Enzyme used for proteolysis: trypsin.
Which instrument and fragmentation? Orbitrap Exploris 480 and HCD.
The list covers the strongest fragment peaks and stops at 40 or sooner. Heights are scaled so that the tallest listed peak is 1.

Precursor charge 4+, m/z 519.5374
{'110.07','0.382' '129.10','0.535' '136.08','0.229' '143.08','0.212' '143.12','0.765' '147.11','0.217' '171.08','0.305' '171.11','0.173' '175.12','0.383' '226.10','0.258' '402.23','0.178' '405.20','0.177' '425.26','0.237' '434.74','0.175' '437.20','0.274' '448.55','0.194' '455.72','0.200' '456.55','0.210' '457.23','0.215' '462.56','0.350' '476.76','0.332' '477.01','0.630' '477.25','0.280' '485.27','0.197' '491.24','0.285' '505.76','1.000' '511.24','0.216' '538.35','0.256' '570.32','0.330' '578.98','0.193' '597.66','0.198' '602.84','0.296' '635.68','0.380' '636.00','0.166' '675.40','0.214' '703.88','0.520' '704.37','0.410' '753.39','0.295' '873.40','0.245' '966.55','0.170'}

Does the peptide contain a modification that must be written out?
No modifications to list.

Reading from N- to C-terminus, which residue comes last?
R, that is, arginine.

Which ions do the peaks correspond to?
ion	m/z
imm H	110.07
imm Y	136.08
y(1)	175.12
y(9)(3+)	402.23
y(3)	425.26
b(4)	457.23
y(4)	538.35
b(5)	570.32
y(9)(2+)	602.84
y(5)	675.40
y(11)(2+)	703.88
y(12)(2+)	753.39
y(7)	966.55

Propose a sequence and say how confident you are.
KAQEIVSDTHYKHLLHR, 0.99

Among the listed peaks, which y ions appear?
y1, y3, y4, y5, y7, y9, y11 and y12.